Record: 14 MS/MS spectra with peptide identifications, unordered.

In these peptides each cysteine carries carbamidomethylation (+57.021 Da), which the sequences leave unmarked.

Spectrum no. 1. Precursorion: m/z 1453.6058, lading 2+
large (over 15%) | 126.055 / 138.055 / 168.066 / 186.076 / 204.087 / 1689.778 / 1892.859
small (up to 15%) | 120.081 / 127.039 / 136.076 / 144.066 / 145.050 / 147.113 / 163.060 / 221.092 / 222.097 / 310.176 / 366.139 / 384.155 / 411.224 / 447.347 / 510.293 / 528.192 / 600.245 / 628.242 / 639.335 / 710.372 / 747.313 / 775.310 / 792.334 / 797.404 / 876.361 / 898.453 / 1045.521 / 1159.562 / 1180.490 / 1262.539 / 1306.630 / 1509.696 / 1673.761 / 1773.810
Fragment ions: 204.09 ox HexNAc; 138.06 ox HexNAc fragment; 168.07 ox HexNAc-2H2O; 186.08 ox HexNAc-H2O; 1892.86 Y1; 1689.78 Y0; 898.45 y8; 136.08 imm(Y); 366.14 ox HexHexNAc; 797.40 y7; 411.22 y3; 1045.52 y9; 144.07 ox HexNAc fragment; 384.16 b3; 628.24 b5-17; 1159.56 y10; 710.37 y6; 510.29 y4; 639.34 y5; 310.18 y2; 1306.63 y11; 528.19 ox Hex2HexNAc; 147.11 y1; 775.31 b6-17; 876.36 b7-17; 792.33 b6; 120.08 imm(F); 1180.49 b10; 221.09 b2; 1509.70 y13-17; 1262.54 b11-17
Sequence: YGYFN(+1216.42)FTSAEVTYK (prob. 0.90)
Modified residues: an N-glycan of composition HexNAc2Hex5 on N5
Error: +0.7 ppm
From protein: Translocon-associated protein subunit beta (LOC118272400, A0A2H1VMR9)
Location: 104-117
Measured neutral mass: 2905.197 Da
Residues the ladder does not order: Y1-G2

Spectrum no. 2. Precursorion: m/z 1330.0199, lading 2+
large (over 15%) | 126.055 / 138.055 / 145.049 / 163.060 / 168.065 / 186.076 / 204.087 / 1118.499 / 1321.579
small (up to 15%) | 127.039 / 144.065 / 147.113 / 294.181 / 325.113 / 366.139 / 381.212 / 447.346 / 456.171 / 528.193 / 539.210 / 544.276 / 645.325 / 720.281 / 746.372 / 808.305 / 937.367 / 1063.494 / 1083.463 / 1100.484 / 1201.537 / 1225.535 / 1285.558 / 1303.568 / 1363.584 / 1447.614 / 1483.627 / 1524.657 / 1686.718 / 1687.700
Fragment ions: 204.09 ox HexNAc; 1321.58 Y1; 138.06 ox HexNAc fragment; 168.07 ox HexNAc-2H2O; 1118.50 Y0; 186.08 ox HexNAc-H2O; 366.14 ox HexHexNAc; 1524.66 Y2; 544.28 y4; 144.07 ox HexNAc fragment; 381.21 y3; 645.33 y5; 746.37 y6; 1686.72 Y3; 528.19 ox Hex2HexNAc; 720.28 b6-18; 294.18 y2; 808.31 b7-17; 456.17 b4-18; 147.11 y1
Sequence: EEN(+1540.53)TTYSFK (prob. 0.90)
Modified residues: an N-glycan of composition HexNAc2Hex7 on N3
Error: +1.5 ppm
From protein: procollagen-proline 4-dioxygenase (LOC118282117, A0A2H1V446)
Location: 202-210
Measured neutral mass: 2658.025 Da
Residues the ladder does not order: E1-N3

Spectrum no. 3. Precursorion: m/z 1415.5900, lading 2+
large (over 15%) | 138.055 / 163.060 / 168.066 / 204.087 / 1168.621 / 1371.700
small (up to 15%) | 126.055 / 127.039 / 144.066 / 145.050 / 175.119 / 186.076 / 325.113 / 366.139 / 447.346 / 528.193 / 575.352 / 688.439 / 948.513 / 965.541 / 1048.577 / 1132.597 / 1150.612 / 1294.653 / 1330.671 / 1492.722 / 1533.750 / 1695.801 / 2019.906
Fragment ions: 1168.62 Y1; 204.09 ox HexNAc; 138.06 ox HexNAc fragment; 168.07 ox HexNAc-2H2O; 1371.70 Y2; 186.08 ox HexNAc-H2O; 1533.75 Y3; 366.14 ox HexHexNAc; 965.54 Y0; 1695.80 Y4; 175.12 y1; 144.07 ox HexNAc fragment; 575.35 y5; 528.19 ox Hex2HexNAc; 688.44 y6
Sequence: YN(+1864.63)ITTVVR (prob. 0.90)
Modified residues: an N-glycan of composition HexNAc2Hex9 on N2
Error: -1.0 ppm
Measured neutral mass: 2829.165 Da
Residues the ladder does not order: Y1-N2, T4-V7

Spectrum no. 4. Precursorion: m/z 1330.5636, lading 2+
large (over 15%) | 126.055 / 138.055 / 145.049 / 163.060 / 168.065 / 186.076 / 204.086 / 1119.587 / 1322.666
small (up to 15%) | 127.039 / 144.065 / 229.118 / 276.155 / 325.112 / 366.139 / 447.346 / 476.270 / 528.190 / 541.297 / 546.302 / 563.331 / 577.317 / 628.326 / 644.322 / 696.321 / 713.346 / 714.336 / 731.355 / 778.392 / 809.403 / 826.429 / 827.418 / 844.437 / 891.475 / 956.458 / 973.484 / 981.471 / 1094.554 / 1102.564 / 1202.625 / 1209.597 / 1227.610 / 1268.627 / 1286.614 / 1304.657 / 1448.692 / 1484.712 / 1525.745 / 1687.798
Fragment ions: 1322.67 Y1; 204.09 ox HexNAc; 138.06 ox HexNAc fragment; 1119.59 Y0; 168.07 ox HexNAc-2H2O; 186.08 ox HexNAc-H2O; 366.14 ox HexHexNAc; 1525.75 Y2; 144.07 ox HexNAc fragment; 476.27 y4; 1687.80 Y3; 577.32 y5; 891.48 y8; 644.32 b6; 827.42 b8-17; 956.46 b9-17; 826.43 b8-18; 973.48 b9; 276.16 y2; 778.39 y7; 229.12 b2; 528.19 ox Hex2HexNAc; 844.44 b8; 713.35 b7-18; 731.36 b7
Sequence: LDISN(+1540.53)TSIEK (prob. 0.90)
Modified residues: an N-glycan of composition HexNAc2Hex7 on N5
Error: +0.8 ppm
Measured neutral mass: 2659.113 Da
Residues the ladder does not order: L1-D2, S4-N5

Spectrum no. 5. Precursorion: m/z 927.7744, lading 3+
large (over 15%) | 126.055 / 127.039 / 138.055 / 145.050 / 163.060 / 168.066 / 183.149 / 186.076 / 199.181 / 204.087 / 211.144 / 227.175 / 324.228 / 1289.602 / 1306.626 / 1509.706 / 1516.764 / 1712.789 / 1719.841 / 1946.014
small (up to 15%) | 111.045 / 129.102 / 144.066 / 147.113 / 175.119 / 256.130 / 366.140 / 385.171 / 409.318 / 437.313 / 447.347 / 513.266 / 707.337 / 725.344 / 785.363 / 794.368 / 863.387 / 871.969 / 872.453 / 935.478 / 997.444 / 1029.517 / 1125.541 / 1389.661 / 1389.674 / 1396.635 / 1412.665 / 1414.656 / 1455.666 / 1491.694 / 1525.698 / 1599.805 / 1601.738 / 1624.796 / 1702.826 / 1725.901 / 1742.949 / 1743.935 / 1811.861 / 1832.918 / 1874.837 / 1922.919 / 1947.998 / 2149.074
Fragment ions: 138.06 ox HexNAc fragment; 204.09 ox HexNAc; 1306.63 y12; 168.07 ox HexNAc-2H2O; 183.15 LP-28 internal; 1946.01 Y1; 324.23 b3; 199.18 a2; 186.08 ox HexNAc-H2O; 211.14 LP internal; 227.18 b2; 1289.60 y12-17; 1516.76 y14; 513.27 PGTEK internal; 366.14 ox HexHexNAc; 144.07 ox HexNAc fragment; 129.10 y1-18; 385.17 PGTE internal; 794.37 y7; 871.97 Y0^2; 409.32 a4; 437.31 b4; 2149.07 Y2; 147.11 y1; 256.13 PGT internal
Sequence: LLPIPGTEKPDFSSNK plus an N-glycan near 1038 Da; its composition is open (prob. 0.90)
Measured neutral mass: 2780.301 Da

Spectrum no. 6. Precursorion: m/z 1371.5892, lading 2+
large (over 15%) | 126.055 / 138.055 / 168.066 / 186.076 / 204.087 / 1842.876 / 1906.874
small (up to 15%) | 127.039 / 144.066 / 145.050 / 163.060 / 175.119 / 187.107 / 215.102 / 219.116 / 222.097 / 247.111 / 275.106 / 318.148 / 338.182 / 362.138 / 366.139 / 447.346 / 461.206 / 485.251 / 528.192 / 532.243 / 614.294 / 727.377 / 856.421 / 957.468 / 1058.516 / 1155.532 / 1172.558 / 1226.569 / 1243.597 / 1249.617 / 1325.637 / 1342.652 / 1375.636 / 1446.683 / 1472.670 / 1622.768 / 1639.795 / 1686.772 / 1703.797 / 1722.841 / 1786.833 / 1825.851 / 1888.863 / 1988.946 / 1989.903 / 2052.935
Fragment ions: 204.09 ox HexNAc; 138.06 ox HexNAc fragment; 168.07 ox HexNAc-2H2O; 186.08 ox HexNAc-H2O; 1906.87 Y1; 362.14 b3; 366.14 ox HexHexNAc; 1703.80 Y0; 144.07 ox HexNAc fragment; 614.29 y4; 485.25 y3; 727.38 y5; 461.21 b4; 1058.52 y8; 2052.94 Y1+Fuc; 1226.57 y10-17; 957.47 y7; 175.12 y1; 1155.53 y9-17; 1243.60 y10; 528.19 ox Hex2HexNAc; 856.42 y6; 338.18 y2; 1172.56 y9; 532.24 b5; 247.11 VM(+15.99) internal; 215.10 b2; 1325.64 y11-17; 219.12 VM(+15.99)-28 internal; 318.15 M(+15.99)VA internal; 1472.67 y12-17; 1342.65 y11; 187.11 a2
Sequence: DVM(+15.99)VAN(+1038.38)TTEIEFYR (prob. 0.90)
Modified residues: oxidation on M3 and an N-glycan of composition HexNAc2Hex3Fuc1 on N6
Error: +0.5 ppm
From protein: Pulmonary surfactant-associated protein B (LOC118265213, A0A9R0EA71)
Location: 423-436
Measured neutral mass: 2741.164 Da
Residues the ladder does not order: D1-V2

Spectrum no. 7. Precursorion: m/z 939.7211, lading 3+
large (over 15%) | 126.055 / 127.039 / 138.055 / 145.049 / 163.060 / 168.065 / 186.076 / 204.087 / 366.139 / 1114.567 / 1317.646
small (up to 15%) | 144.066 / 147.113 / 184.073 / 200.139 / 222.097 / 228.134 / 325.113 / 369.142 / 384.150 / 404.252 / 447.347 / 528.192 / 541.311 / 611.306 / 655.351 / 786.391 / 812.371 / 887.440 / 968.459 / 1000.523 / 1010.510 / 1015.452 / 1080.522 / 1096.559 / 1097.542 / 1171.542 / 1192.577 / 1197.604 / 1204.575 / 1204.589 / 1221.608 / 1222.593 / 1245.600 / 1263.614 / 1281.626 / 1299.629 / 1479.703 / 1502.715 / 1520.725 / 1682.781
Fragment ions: 204.09 ox HexNAc; 1317.65 Y1; 1114.57 Y0; 138.06 ox HexNAc fragment; 168.07 ox HexNAc-2H2O; 186.08 ox HexNAc-H2O; 366.14 ox HexHexNAc; 887.44 y8; 1520.73 Y2; 144.07 ox HexNAc fragment; 200.14 a2; 528.19 ox Hex2HexNAc; 655.35 y6; 786.39 y7; 968.46 b9; 228.13 b2; 1682.78 Y3; 541.31 y5; 147.11 y1; 1000.52 y9; 404.25 y4; 812.37 b7
Sequence: NITMNHTGVK, carrying an N-glycan of composition HexNAc2Hex8 (+1702.581 Da) at an undetermined site (prob. 0.90)
Measured neutral mass: 2816.141 Da

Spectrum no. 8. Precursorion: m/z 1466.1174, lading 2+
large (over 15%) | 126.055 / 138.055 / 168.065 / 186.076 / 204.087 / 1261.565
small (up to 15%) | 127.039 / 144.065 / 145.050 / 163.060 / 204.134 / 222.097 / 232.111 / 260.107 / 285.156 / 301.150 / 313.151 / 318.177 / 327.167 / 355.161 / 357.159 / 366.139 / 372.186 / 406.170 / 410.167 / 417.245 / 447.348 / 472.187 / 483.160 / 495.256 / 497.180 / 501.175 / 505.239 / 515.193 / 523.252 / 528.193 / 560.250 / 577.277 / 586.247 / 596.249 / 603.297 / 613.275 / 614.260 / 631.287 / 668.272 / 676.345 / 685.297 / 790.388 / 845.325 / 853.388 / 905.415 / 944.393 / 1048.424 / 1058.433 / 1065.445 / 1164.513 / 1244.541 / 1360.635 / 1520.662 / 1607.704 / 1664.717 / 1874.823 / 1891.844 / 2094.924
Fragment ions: 204.09 ox HexNAc; 138.06 ox HexNAc fragment; 1261.57 y11; 168.07 ox HexNAc-2H2O; 186.08 ox HexNAc-H2O; 577.28 y5; 366.14 ox HexHexNAc; 1891.84 Y0; 1065.45 y9; 2094.92 Y1; 318.18 y3; 614.26 b6-17; 790.39 y7; 631.29 b6; 144.07 ox HexNAc fragment; 1244.54 y11-17; 685.30 PVCDNV internal; 1360.64 y12; 1664.72 y15; 528.19 ox Hex2HexNAc; 905.42 y8; 204.13 y2; 417.25 y4; 676.35 y6; 515.19 b5-17; 1520.66 y13; 472.19 PVCD internal; 1048.42 y9-17; 285.16 b3; 613.28 b6-18; 357.16 CVP internal; 301.15 y3-17; 560.25 y5-17; 260.11 CV internal; 1607.70 y14; 1164.51 y10; 355.16 b4-17; 372.19 b4; 232.11 CV-28 internal
Sequence: LNGSCVPVCDNVCVNGK plus an N-glycan near 1038 Da; its composition is open, taking the precursor as the M+1 isotope peak (prob. 0.90)
Measured neutral mass: 2930.220 Da

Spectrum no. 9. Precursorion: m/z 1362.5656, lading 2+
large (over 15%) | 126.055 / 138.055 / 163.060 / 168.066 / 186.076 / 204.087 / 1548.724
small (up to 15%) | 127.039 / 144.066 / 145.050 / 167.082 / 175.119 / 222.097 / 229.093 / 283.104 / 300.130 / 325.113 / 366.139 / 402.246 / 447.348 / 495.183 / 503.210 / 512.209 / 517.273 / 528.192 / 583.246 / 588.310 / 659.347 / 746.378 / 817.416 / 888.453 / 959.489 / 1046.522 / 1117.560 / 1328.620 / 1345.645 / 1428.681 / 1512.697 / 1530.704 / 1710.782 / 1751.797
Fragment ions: 204.09 ox HexNAc; 1548.72 Y1; 138.06 ox HexNAc fragment; 168.07 ox HexNAc-2H2O; 186.08 ox HexNAc-H2O; 1345.65 Y0; 366.14 ox HexHexNAc; 402.25 y3; 1046.52 y11; 817.42 y8; 746.38 y7; 888.45 y9; 959.49 y10; 1117.56 y12; 144.07 ox HexNAc fragment; 659.35 y6; 588.31 y5; 1751.80 Y2; 175.12 y1; 300.13 b3; 517.27 y4; 283.10 b3-17; 229.09 b2; 512.21 b6-17; 528.19 ox Hex2HexNAc; 583.25 b7-17
Sequence: NN(+1378.48)ASAAASAADNLR (prob. 0.90)
Modified residues: an N-glycan of composition HexNAc2Hex6 on N2
Error: +1.0 ppm
Measured neutral mass: 2723.117 Da
Residues the ladder does not order: N12-L13

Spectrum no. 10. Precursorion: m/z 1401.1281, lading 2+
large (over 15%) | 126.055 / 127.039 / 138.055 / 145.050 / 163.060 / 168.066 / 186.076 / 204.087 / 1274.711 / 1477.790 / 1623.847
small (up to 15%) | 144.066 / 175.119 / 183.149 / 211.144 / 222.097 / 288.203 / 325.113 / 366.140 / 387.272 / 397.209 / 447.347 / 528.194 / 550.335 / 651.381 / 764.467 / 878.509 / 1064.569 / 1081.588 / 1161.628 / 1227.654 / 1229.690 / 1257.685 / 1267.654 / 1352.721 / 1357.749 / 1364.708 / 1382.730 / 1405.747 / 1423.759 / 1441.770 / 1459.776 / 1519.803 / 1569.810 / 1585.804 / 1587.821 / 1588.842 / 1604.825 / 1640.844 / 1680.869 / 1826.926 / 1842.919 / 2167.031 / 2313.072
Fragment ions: 204.09 ox HexNAc; 1477.79 Y1; 138.06 ox HexNAc fragment; 168.07 ox HexNAc-2H2O; 1623.85 Y1+Fuc; 1274.71 Y0; 186.08 ox HexNAc-H2O; 1680.87 Y2; 366.14 ox HexHexNAc; 1161.63 y10; 651.38 y5; 144.07 ox HexNAc fragment; 1842.92 Y3; 175.12 y1; 550.34 y4; 288.20 y2; 387.27 y3; 1826.93 Y2+Fuc; 764.47 y6; 2167.03 Y5; 528.19 ox Hex2HexNAc; 1064.57 y9; 211.14 b2; 183.15 a2; 878.51 y7; 397.21 b4
Sequence: LPADN(+1524.53)LTYVLR at M+2 (prob. 0.90)
Modified residues: an N-glycan of composition HexNAc2Hex6Fuc1 on N5
Measured neutral mass: 2800.242 Da (M+2 peak)
Residues the ladder does not order: A3-D4

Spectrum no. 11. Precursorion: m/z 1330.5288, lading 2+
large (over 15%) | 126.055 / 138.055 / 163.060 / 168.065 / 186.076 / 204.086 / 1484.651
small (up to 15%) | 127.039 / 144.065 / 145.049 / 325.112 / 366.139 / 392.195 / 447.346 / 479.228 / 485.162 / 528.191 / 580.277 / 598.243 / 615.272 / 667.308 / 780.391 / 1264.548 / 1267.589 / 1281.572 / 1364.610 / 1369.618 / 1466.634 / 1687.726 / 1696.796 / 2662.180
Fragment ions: 204.09 ox HexNAc; 138.06 ox HexNAc fragment; 168.07 ox HexNAc-2H2O; 1484.65 Y1; 186.08 ox HexNAc-H2O; 1281.57 Y0; 667.31 y6; 366.14 ox HexHexNAc; 144.07 ox HexNAc fragment; 479.23 y4; 615.27 b6; 580.28 y5; 780.39 y7; 598.24 b6-17; 485.16 b5-17; 1687.73 Y2; 392.20 y3; 528.19 ox Hex2HexNAc
Sequence: DTNGN(+1378.48)ISTSNMK (prob. 0.90)
Modified residues: an N-glycan of composition HexNAc2Hex6 on N5
Error: +0.3 ppm
Measured neutral mass: 2659.043 Da
Residues the ladder does not order: D1-N5, N10-K12

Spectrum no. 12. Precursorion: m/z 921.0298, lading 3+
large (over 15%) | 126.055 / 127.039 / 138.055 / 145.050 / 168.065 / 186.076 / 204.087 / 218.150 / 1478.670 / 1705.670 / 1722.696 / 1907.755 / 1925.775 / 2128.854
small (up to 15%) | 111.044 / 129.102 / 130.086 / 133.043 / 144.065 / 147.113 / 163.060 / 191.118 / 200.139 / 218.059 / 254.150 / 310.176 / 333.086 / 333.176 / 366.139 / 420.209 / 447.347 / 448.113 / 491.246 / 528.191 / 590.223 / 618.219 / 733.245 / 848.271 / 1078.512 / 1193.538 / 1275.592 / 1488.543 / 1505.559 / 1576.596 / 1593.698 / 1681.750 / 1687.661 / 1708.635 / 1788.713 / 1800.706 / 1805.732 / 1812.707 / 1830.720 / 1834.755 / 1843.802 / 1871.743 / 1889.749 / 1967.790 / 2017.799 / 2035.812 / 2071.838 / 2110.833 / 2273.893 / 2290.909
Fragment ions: 138.06 ox HexNAc fragment; 1925.78 Y1; 204.09 ox HexNAc; 168.07 ox HexNAc-2H2O; 1722.70 Y0; 218.15 y2; 186.08 ox HexNAc-H2O; 2128.85 Y2; 366.14 ox HexHexNAc; 2290.91 Y3; 129.10 y1-18; 144.07 ox HexNAc fragment; 147.11 y1; 448.11 b4; 733.25 b7; 420.21 y4; 333.09 b3; 1505.56 b14; 1275.59 y12; 333.18 y3; 200.14 y2-18; 130.09 y1-17; 218.06 b2; 848.27 b8; 133.04 a1; 491.25 y5; 590.22 a6; 1576.60 b15; 2071.84 Y1+Fuc; 528.19 ox Hex2HexNAc; 618.22 b6
Sequence: CGDDGIDDRNN(+1038.38)ASDAK (prob. 0.90)
Modified residues: an N-glycan of composition HexNAc2Hex3Fuc1 on N11
Error: +0.5 ppm
Measured neutral mass: 2760.068 Da
Residues the ladder does not order: C1-G2, G5-I6, R9-N11

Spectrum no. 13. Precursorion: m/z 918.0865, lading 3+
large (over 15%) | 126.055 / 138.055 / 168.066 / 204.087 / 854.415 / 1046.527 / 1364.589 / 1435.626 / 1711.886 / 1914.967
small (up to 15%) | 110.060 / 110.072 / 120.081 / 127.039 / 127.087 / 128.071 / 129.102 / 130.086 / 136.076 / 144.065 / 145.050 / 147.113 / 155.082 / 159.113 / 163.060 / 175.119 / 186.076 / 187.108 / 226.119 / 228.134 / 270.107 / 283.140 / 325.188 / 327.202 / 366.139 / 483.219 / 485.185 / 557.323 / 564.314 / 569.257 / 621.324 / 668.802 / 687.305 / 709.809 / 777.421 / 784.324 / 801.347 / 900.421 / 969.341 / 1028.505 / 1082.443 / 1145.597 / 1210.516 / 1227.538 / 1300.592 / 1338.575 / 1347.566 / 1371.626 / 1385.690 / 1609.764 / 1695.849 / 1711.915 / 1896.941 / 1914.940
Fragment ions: 204.09 ox HexNAc; 138.06 ox HexNAc fragment; 1914.97 Y1; 168.07 ox HexNAc-2H2O; 1711.89 Y0; 186.08 ox HexNAc-H2O; 147.11 y1; 129.10 y1-18; 1385.69 y12; 110.07 imm(H); 130.09 y1-17; 228.13 b2; 366.14 ox HexHexNAc; 144.07 ox HexNAc fragment; 327.20 b3
Sequence: LNVSDTLTHINDLEK, glycosylated (about 1038 Da of glycan, composition uncertain), taking the precursor as the M+2 isotope peak (prob. 0.90)
Measured neutral mass: 2751.238 Da

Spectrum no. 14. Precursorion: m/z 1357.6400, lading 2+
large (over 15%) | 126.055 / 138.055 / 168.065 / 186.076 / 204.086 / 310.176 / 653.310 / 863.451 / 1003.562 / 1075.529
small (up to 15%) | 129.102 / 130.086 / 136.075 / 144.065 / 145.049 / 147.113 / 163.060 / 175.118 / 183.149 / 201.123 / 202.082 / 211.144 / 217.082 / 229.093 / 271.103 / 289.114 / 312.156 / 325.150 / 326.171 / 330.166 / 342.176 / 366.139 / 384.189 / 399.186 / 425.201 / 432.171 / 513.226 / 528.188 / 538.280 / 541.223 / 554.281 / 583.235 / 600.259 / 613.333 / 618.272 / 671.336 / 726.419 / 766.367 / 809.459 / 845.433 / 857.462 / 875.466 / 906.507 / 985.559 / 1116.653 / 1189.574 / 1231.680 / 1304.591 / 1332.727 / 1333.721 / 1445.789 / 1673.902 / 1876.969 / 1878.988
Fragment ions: 204.09 ox HexNAc; 1003.56 y9; 138.06 ox HexNAc fragment; 168.07 ox HexNAc-2H2O; 186.08 ox HexNAc-H2O; 1116.65 y10; 147.11 y1; 312.16 ITD-18 internal; 1876.97 Y1; 326.17 DLP internal; 366.14 ox HexHexNAc; 613.33 PPGTFL internal; 906.51 y8; 342.18 b3; 1333.72 y12 13C; 129.10 y1-18; 144.07 ox HexNAc fragment; 217.08 TD internal; 229.09 b2; 1332.73 y12; 1673.90 Y0; 1231.68 y11; 330.17 ITD internal; 671.34 b6; 130.09 y1-17; 541.22 b5-17; 528.19 ox Hex2HexNAc; 183.15 LP-28 internal; 985.56 y9-18; 211.14 LP internal; 325.15 b3-17; 809.46 y7; 1445.79 y13
Sequence: NNITDLPPGTFLLMK plus an N-glycan near 1038 Da; its composition is open, taking the precursor as the M+2 isotope peak (prob. 0.90)
Measured neutral mass: 2713.265 Da

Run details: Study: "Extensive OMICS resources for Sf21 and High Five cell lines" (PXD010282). The study's record names Spodoptera frugiperda and Trichoplusia ni. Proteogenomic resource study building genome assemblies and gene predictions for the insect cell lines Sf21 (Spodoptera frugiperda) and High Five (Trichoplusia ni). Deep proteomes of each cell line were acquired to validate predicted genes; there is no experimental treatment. Digestion of the proteins employed trypsin. Note that fragments of known charge are reported as if singly charged.